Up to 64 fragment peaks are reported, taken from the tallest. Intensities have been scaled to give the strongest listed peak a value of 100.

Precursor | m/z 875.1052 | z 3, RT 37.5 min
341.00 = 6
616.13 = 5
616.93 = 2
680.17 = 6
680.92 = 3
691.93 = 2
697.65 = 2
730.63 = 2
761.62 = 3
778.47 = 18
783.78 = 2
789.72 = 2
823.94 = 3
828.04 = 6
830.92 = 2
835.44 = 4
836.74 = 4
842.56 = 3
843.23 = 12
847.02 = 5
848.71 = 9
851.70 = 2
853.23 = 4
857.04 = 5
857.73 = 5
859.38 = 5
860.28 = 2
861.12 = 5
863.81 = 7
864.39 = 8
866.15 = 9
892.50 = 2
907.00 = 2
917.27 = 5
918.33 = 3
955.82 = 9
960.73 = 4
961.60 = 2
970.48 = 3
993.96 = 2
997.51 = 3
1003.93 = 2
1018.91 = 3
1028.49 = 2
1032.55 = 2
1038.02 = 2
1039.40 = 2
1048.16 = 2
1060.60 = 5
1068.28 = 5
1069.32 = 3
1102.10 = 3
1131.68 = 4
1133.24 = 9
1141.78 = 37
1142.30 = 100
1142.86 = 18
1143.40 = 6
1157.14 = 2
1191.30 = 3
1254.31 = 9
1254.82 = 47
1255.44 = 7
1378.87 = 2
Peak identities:
842.56,y7
778.47,b14 2+
955.82,b17 2+ +PEQ
1060.60,b19 2+ +PL
1142.30,b20 2+ +Y
1254.82,b22 2+ +PQ
1133.24,b20-H2O 2+
Best match: IGRFGYGYGPYQPVPEQPLYPQP
Posterior probability: 0.99
Mods: none
Elemental formula: C126H175N29O33
Calculated mass: 2622.2907 Da
Precursor error: +1.2 ppm
Matched intensity: 41%
Bonds covered: 6 of 22
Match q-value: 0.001
Protein match: Statherin (STATH, P02808)
Residues: 30-52
Species: Homo sapiens
Cleavage: one end was not made by the enzyme
Order not shown by the fragments: I1-V14, P15-E16, P18-L19, P21-Q22

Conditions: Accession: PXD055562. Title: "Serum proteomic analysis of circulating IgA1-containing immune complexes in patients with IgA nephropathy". The sample analysed here came from Homo sapiens. enzyme=trypsin. Instrument of acquisition: LTQ Orbitrap Velos. Fragment masses are of low resolution, good to about 0.5 m/z.